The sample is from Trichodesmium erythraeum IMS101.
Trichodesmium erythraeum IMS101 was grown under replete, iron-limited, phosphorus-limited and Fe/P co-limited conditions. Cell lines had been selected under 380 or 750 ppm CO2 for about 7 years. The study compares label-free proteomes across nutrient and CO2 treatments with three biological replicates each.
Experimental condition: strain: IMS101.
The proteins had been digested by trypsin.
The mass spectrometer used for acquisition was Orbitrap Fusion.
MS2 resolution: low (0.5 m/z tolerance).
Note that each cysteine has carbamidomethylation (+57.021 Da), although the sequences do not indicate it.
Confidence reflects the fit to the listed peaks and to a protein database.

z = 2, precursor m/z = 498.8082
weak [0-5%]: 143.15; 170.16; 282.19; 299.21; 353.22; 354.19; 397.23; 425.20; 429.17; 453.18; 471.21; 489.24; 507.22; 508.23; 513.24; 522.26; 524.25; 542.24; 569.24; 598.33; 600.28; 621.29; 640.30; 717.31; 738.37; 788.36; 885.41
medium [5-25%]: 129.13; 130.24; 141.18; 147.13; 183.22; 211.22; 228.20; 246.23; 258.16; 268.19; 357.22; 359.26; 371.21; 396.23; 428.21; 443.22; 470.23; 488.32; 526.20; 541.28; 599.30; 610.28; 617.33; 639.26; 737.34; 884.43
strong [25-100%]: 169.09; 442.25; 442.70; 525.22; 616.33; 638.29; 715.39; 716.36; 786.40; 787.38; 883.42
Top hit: IPAVQEIVK (0.99)
Mods: none
Precursor error: +0.3 ppm
Matched intensity: 66%
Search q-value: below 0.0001
Protein's organism: Trichodesmium erythraeum
Order taken from the database: none
Peak identities:
- y1-H2O, 129.13
- y1, 147.13
- a2, 183.22
- b2, 211.22
- y2-H2O, 228.20
- y2, 246.23
- b3, 282.19
- a4, 353.22
- y3, 359.26
- y8++, 442.25
- y4-H2O, 470.23
- y4, 488.32
- y4 M+1, 489.24
- y5-H2O, 598.33
- y5-NH3, 599.30
- y5-NH3 M+1, 600.28
- a6, 610.28
- y5, 616.33
- y5 M+1, 617.33
- b6-NH3, 621.29
- b6, 638.29
- b6 M+1, 639.26
- y6, 715.39
- y6 M+1, 716.36
- y7, 786.40
- y7 M+1, 787.38
- y8, 883.42
- y8 M+1, 884.43